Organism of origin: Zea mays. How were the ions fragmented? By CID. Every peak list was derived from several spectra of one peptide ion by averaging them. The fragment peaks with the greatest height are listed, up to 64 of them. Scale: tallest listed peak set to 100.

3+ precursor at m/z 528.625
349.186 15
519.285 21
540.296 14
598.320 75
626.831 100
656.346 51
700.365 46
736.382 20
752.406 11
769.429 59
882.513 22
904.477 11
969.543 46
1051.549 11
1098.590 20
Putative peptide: LAFGPESLLHAVMAK, confident, 99%
Matched intensity: 92%
Bond coverage: 10 of 14
Residues the ladder does not order: L1-A2, A11-V12, M13-K15
Peaks accounted for:
| m/z | ion |
|---|---|
| 626.831 | y12 2+ |
| 598.320 | y11 2+ |
| 769.429 | y7 |
| 656.346 | y6 |
| 700.365 | y13 2+ |
| 969.543 | y9 |
| 882.513 | y8 |
| 519.285 | y5 |
| 1098.590 | y10 |
| 349.186 | y3 |
| 540.296 | int. PESLL |
| 752.406 | y7-NH3 |